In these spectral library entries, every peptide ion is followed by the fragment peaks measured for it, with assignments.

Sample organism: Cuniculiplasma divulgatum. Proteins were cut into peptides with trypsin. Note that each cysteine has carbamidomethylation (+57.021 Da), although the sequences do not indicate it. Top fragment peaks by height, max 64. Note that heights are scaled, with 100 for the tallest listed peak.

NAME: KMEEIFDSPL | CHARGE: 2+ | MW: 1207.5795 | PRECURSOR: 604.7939
121.080	7
147.108	9
215.136	51
229.152	54 y2
230.152	9 y2 isotope
249.118	10
263.099	5
277.115	19
316.144	6
316.184	7 y3
369.278	8
372.185	8
376.180	6
472.276	85
488.202	15
512.751	6
516.250	8
518.232	5 b4
547.723	5
548.261	6
577.272	18
612.792	6
620.262	6
620.807	14
631.304	14 b5
633.801	9
634.748	11
639.780	6
640.757	11
644.287	8
644.765	7
646.870	6
652.363	6
657.639	6
657.997	10
658.310	5
666.314	10
682.988	9
684.433	23
702.000	7
704.673	8
727.993	9
731.923	36
742.049	10
775.429	5
778.376	11 b6
782.460	5
811.448	6
813.472	29
836.490	14
847.366	6
880.394	7
893.412	35 b7
894.936	27
911.407	8
914.454	12
962.432	22 b8-H2O
964.482	10
980.441	67 b8
994.469	7
1009.163	6
1010.502	6
1067.567	19
1208.588	100 precursor
Match confidence: 98%

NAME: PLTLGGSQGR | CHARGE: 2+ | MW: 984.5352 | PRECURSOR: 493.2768
70.062	11
84.042	2
130.085	2
158.090	2 y1-NH3
183.147	33 a2
187.141	6
211.142	17 b2
215.136	5
216.096	1 internal SQ
231.095	1
232.138	1 y2
240.132	8
246.179	4
268.162	2
294.179	5 b3-H2O
312.190	14 b3
326.145	2
343.172	1 y3-NH3
358.159	8
359.264	1
397.280	1 a4
407.262	2 b4-H2O
425.276	2 b4
484.269	14 precursor-H2O++
487.283	53
487.515	2
498.231	1
504.260	14 y5
512.249	3
544.252	2 y6-NH3
561.275	53 y6
561.528	1
657.330	1 y7-NH3
674.360	37 y7
731.383	3
757.398	2 y8-H2O
758.388	1 y8-NH3
775.408	100 y8
775.706	2
785.390	1
870.485	2 y9-H2O
874.449	1
888.494	34 y9
Match confidence: 99%

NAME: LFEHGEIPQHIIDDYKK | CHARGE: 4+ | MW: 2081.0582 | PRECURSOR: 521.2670
84.077	4
110.068	2
120.077	10
129.099	11
130.084	2 y1-NH3
136.073	3 imm Y
147.110	3 y1
195.084	2
219.146	3
223.152	3
226.116	2
233.161	3 a2
247.141	2
249.096	2
251.148	2
267.106	2
275.203	3 y2
292.162	2
306.116	2
324.128	4 internal EHG
344.143	2 internal IDD
363.176	2 internal PQH
414.175	3 internal FEH
437.211	4 internal HGEI
438.269	7 y3
490.261	3
526.924	3
548.252	2
600.242	5
628.839	7 y10++
641.812	2
651.337	2 b11++
662.327	2
668.327	4 y5
689.026	2
695.694	10
713.327	14 b6
730.712	2
731.055	2
732.391	100
735.416	2
781.408	12 y6
781.412	2
799.380	2
819.403	3
826.411	12 b7
846.937	2 y14++
894.496	9 y7
910.485	2
911.465	2 y15++
939.496	3
997.519	6
1031.546	8 y8
1051.523	3 b9
1075.492	6
1092.594	2
1188.579	5 b10
1209.673	3
1256.663	13 y10
1292.710	4
1555.813	6 y13
1692.871	16 y14
1821.907	4 y15
2082.050	12
Match confidence: 90%